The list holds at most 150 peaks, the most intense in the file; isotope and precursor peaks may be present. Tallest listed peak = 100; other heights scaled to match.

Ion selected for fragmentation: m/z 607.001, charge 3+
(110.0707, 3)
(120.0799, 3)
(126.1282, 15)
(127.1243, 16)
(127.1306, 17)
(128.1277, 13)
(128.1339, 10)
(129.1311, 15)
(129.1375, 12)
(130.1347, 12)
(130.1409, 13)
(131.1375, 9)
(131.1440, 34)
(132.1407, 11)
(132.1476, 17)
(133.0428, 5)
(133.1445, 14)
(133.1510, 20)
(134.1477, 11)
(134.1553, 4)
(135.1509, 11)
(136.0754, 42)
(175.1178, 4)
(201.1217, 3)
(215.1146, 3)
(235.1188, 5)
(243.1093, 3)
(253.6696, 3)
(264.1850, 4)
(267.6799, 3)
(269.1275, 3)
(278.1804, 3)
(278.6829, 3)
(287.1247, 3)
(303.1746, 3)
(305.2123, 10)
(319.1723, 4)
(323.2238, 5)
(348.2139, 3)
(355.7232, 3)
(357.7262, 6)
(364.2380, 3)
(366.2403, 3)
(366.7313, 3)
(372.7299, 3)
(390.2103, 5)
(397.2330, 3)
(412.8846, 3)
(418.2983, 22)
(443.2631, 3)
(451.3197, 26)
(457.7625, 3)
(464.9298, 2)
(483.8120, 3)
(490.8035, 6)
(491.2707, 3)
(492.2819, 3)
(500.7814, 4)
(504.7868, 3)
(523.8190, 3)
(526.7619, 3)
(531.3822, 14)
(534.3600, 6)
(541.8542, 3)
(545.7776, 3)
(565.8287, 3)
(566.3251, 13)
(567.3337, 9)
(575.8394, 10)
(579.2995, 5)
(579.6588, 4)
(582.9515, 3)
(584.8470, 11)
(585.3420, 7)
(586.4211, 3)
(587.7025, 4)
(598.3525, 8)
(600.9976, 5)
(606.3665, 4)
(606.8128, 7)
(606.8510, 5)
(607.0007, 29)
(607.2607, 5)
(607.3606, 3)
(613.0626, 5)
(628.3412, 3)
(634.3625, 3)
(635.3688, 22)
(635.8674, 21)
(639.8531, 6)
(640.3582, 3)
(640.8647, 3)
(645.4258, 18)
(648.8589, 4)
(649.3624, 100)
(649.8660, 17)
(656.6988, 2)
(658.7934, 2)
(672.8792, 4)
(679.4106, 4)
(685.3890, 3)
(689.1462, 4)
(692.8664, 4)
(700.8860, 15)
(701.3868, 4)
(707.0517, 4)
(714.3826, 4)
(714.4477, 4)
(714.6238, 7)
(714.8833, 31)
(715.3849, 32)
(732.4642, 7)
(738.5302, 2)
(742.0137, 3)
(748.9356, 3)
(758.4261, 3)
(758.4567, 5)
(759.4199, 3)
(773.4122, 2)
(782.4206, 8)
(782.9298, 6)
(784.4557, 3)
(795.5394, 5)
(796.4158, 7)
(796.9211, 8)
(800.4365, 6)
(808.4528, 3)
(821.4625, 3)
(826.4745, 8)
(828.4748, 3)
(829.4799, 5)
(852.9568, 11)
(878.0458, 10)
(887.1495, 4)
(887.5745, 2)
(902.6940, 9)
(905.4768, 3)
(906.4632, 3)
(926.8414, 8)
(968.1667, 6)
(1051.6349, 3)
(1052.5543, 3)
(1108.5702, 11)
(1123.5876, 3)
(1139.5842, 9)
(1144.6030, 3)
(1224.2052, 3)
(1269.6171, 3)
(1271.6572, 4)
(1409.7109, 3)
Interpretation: (+304.21)-ILNSC(+57.02)TDLM(+15.99)K(+304.21) 99%
Modified residues: a TMTpro tag on the N-terminus, carbamidomethylation on C5, oxidation on M9 and a TMTpro tag on K10
Elemental formula: C65[13C]14H137N15[15N]4O24S2
Calculated monoisotopic mass: 1817.9876 Da
Matched intensity: 37%
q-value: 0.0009
Species: Homo sapiens
Measured neutral mass: 1817.981 Da
Matched peaks:
* 126.1282 = tag reporter
* 127.1243 = tag reporter
* 127.1306 = tag reporter
* 128.1277 = tag reporter
* 128.1339 = tag reporter
* 129.1311 = tag reporter
* 129.1375 = tag reporter
* 130.1347 = tag reporter
* 130.1409 = tag reporter
* 131.1375 = tag reporter
* 131.1440 = tag reporter
* 132.1407 = tag reporter
* 132.1476 = tag reporter
* 133.0428 = C(cam) immonium
* 133.1445 = tag reporter
* 133.1510 = tag reporter
* 134.1477 = tag reporter
* 134.1553 = tag reporter
* 135.1509 = tag reporter
* 305.2123 = whole tag
* 418.2983 = b1
* 451.3197 = y1
* 531.3822 = b2
* 534.3600 = y2-CH4SO
* 598.3525 = y2
* 600.9976 = precursor-H2O 3+
* 607.0007 = precursor 3+
* 645.4258 = b3
* 714.4477 = b4-H2O
* 732.4642 = b4
* 808.4528 = y4-H2O
* 826.4745 = y4
* 1108.5702 = b7

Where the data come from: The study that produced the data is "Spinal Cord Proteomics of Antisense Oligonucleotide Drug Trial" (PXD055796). Biological source: Homo sapiens. Sample details: run type: fraction series; material: spinal cord tissue; extract: high-pH reversed-phase peptide fraction; fraction: 06. Proteins were cut into peptides with trypsin. Fragment spectra were generated by HCD and measured on Orbitrap Astral.